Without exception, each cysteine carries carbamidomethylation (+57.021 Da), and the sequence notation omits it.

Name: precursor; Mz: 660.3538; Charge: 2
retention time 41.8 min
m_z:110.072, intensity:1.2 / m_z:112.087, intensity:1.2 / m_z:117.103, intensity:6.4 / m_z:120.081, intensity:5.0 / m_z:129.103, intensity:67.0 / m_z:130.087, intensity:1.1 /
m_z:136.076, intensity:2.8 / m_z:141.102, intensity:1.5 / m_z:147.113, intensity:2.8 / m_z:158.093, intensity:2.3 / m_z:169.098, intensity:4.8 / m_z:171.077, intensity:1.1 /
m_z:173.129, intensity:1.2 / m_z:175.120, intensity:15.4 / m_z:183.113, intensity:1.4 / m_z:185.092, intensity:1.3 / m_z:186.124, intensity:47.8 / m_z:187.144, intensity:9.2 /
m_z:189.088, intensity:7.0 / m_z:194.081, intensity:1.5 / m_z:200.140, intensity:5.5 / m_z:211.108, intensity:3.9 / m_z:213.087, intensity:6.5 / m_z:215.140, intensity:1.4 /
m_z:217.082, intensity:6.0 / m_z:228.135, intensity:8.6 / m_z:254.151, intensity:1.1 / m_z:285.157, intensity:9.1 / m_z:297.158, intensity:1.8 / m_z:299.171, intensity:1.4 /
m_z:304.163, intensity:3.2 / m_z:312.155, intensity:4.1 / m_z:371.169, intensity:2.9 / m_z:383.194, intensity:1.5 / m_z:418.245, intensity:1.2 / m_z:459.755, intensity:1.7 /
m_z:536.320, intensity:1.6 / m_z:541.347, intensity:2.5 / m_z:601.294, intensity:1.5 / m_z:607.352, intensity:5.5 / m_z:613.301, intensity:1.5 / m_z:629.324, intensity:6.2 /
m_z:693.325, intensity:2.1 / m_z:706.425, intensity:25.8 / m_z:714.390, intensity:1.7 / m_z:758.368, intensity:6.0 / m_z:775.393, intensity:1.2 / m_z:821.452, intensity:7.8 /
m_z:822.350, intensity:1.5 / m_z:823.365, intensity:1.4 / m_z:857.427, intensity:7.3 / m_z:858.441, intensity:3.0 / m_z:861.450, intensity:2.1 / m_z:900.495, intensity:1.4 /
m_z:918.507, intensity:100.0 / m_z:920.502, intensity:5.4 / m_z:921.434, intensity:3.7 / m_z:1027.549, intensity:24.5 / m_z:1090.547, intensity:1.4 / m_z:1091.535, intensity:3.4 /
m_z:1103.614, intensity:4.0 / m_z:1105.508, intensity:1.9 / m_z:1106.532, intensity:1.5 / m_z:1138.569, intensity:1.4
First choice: SEGKPDVATFLR - 0.99
Molecular formula: C58H94N16O19 | Calculated monoisotopic mass: 1318.6881 Da | Intensity explained: 41% | Bond coverage: 7 of 11 | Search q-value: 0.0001 | Protein match: LysM domain protein (FUT82_15720, A0A0B7H2T3) | Order not fixed by the main ion series: S1-E2, G3-K4, T9-L11
Fragment annotation:
918.507 y8
706.425 y6
175.120 y1
821.452 y7
189.088 a2
217.082 b2
607.352 y5
120.081 imm. F
312.155 PDV internal
1103.614 y10
158.093 y1-NH3
459.755 y8^2
536.320 y4
383.194 PDVA internal
900.495 y8-H2O
418.245 y3-NH3
112.087 imm. R-NH3
Probably co-isolated: VQGLVEIM(+15.99)EER/2 at m/z 659.84, with b2 228.135, b3 285.157, y2 304.163, y5 693.325, y7 921.434, y9 1091.535

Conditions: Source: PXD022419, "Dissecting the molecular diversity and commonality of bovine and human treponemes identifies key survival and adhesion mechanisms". Recorded for this sample: material: cell pellet. The digestion used trypsin. Note that the instrument was Q Exactive.